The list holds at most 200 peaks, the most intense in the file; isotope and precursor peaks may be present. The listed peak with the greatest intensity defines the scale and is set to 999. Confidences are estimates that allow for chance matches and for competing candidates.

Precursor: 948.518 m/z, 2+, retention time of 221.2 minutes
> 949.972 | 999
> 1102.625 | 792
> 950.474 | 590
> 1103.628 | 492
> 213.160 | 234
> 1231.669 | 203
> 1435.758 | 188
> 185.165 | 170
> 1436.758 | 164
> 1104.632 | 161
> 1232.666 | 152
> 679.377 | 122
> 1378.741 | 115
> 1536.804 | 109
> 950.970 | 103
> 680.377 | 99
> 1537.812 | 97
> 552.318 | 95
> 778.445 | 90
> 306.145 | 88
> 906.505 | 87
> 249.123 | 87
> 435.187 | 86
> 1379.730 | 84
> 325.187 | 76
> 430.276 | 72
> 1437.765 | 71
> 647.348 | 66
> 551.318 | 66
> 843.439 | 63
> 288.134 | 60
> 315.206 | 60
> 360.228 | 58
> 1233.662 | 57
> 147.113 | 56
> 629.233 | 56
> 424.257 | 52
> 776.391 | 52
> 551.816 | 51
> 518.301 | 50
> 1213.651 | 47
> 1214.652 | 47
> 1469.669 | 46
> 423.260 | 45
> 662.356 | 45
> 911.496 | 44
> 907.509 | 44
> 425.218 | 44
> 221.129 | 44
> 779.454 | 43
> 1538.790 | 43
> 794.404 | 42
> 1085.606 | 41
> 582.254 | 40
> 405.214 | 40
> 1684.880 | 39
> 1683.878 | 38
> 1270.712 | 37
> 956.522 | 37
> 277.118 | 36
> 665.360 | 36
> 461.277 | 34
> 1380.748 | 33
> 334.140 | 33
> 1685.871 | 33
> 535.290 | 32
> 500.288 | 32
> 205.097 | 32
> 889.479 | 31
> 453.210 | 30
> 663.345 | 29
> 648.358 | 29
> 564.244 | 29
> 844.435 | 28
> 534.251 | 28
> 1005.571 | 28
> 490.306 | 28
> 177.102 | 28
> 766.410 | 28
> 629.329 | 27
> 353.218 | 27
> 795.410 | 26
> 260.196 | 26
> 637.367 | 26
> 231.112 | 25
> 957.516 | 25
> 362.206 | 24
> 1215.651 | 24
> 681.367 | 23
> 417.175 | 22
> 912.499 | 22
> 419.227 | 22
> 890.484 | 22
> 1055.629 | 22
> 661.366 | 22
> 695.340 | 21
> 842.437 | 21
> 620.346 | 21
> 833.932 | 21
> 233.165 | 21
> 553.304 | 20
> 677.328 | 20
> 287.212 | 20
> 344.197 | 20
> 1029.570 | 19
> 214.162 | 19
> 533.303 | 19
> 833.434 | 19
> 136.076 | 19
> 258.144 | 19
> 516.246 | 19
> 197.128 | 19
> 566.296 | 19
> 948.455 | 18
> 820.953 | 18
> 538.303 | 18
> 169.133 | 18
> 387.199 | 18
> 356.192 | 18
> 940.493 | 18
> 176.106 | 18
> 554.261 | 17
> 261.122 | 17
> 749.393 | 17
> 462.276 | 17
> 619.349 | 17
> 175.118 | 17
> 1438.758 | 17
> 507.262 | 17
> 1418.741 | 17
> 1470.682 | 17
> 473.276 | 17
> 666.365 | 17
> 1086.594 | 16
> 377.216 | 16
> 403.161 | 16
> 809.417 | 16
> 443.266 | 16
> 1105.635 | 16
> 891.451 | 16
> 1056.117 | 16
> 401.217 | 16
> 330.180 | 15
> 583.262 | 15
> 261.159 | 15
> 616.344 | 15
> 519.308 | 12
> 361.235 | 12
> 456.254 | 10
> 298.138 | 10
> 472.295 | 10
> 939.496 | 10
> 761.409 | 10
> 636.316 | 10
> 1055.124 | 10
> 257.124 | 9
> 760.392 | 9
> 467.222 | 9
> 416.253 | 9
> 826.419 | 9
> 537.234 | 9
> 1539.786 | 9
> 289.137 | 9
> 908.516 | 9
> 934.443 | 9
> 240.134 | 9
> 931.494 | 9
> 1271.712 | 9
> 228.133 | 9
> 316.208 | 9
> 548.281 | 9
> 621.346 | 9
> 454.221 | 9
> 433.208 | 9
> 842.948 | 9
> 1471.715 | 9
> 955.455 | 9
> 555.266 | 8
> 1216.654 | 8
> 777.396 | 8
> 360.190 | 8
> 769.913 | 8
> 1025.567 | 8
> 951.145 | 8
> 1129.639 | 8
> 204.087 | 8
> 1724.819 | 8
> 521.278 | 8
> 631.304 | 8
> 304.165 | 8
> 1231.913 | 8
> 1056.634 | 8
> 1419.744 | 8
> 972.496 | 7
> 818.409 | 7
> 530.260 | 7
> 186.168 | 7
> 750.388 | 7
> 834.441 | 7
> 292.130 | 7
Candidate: VLFTGFEPVQVQQYIK
P(correct): 99%
Mods: none
Calculated mass: 1895.0193 Da
From protein: PAX-interacting protein 1 (PAXIP1, Q6ZW49)
Taxon: Homo sapiens
Observed mass: 1895.021 Da
Stretches of unproven order: V1-L2
Peak annotations: 136.08 imm(Y); 147.11 y1; 169.13 PV-CO internal; 177.10 GF-CO internal; 185.17 a2; 186.17 a2 M+1; 197.13 PV internal; 205.10 GF internal; 213.16 b2; 214.16 b2 M+1; 221.13 FT-CO internal; 228.13 VQ internal; 231.11 FT-H2O internal; 233.17 LF-CO internal; 249.12 FT internal; 257.12 QQ internal; 260.20 y2; 261.16 LF internal; 277.12 FE internal; 288.13 FTG-H2O internal; 289.14 FTG-H2O internal M+1; 292.13 QY internal; 306.15 FTG internal; 325.19 PVQ internal; 334.14 GFE internal; 344.20 LFT-H2O internal; 356.19 QVQ internal; 360.23 b3; 362.21 LFT internal; 405.21 QYI internal; 419.23 LFTG internal; 423.26 y3; 424.26 PVQV internal; 435.19 TGFE internal; 443.27 b4-H2O; 453.21 FTGF internal; 461.28 b4; 462.28 b4 M+1; 490.31 a5; 500.29 b5-H2O; 518.30 b5; 519.31 b5 M+1; 551.32 y4; 616.34 y10++; 637.37 a6; 662.36 y5-NH3; 665.36 b6; 666.37 b6 M+1; 679.38 y5; 680.38 y5 M+1; 760.39 y13-NH3++; 766.41 a7; 776.39 b7-H2O; 777.40 b7-H2O M+1; 778.45 y6; 779.45 y6 M+1; 794.40 b7; 795.41 b7 M+1; 833.43 y14-H2O++; 833.93 y14-NH3++; 834.44 y14-NH3++ M+1; 842.44 y14++; 889.48 y7-NH3; 890.48 y7-NH3 M+1; 906.51 y7; 907.51 y7 M+1; 908.52 y7 M+2; 1005.57 y8; 1085.61 y9-NH3; 1102.63 y9; 1103.63 y9 M+1; 1104.63 y9 M+2; 1105.64 y9 M+3; 1213.65 y10-H2O; 1214.65 y10-H2O M+1; 1215.65 y10-H2O M+2; 1216.65 y10-H2O M+3; 1231.67 y10; 1232.67 y10 M+1; 1233.66 y10 M+2; 1378.74 y11; 1418.74 y12-NH3; 1419.74 y12-NH3 M+1; 1435.76 y12; 1436.76 y12 M+1; 1437.77 y12 M+2; 1438.76 y12 M+3; 1536.80 y13; 1537.81 y13 M+1; 1683.88 y14; 1684.88 y14 M+1; 1685.87 y14 M+2

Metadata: The biological source of the sample is Homo sapiens. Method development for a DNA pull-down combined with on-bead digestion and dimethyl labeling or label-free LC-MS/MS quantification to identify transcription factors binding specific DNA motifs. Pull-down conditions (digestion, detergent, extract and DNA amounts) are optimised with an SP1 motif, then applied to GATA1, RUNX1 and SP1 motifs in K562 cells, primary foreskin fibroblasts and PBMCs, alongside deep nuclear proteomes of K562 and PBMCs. Recorded for this sample: material: peripheral blood mononuclear cell nuclear extract; treatment: none (nuclear proteome); extract: nuclear extract, FASP digest; method: label-free, SAX fractionation; fraction: SAX pH 5. Acquired with HCD fragmentation.